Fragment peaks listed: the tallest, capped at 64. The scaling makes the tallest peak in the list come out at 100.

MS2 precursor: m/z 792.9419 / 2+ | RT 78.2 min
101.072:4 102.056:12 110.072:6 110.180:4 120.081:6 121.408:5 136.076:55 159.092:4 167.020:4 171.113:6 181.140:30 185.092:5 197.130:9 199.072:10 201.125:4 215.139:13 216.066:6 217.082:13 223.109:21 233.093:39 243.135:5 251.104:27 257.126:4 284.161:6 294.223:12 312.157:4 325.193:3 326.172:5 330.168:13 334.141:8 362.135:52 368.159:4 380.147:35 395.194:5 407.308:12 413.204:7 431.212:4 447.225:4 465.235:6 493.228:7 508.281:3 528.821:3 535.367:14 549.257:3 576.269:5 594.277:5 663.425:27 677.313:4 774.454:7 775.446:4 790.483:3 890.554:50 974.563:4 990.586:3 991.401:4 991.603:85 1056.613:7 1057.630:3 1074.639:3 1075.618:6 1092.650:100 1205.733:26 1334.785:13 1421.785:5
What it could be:
* YSELTTVQQQLIR(+6) (firm)
Modifications: a heavy SILAC label on R13
Elemental formula: C63[13C]6H115N19O23
Calculated monoisotopic mass: 1583.8615 Da
Precursor error: +4.9 ppm
Share of listed intensity explained: 85%
Bonds covered: 10 of 12
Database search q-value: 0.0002
Organism: Homo sapiens
Peak identities: 181.140 y1; 294.223 y2; 407.308 y3; 535.367 y4; 663.425 y5; 890.554 y7; 991.603 y8; 1092.650 y9; 1205.733 y10; 1334.785 y11; 251.104 b2; 380.147 b3; 493.228 b4; 594.277 b5; 774.454 y6-NH3; 974.563 y8-NH3; 1074.639 y9-H2O; 1075.618 y9-NH3; 233.093 b2-H2O; 362.135 b3-H2O; 576.269 b5-H2O; 677.313 b6-H2O; 223.109 a2; 465.235 a4; 197.130 internal LT-H2O; 199.072 internal SE-H2O; 201.125 internal TV; 215.139 internal LT; 217.082 internal SE; 243.135 internal EL; 257.126 internal QQ; 312.157 internal SEL-H2O; 330.168 internal SEL; 431.212 internal SELT; 101.072 immonium Q; 102.056 immonium E; 136.076 immonium Y

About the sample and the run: Organism of origin: Homo sapiens. Conditions of this sample: strain: SNU-16; material: cells; health: stomach cancer; fraction: fraction 6. Peptides were produced with trypsin as the protease. The measurements used Q Exactive as the mass spectrometer and HCD for fragmentation.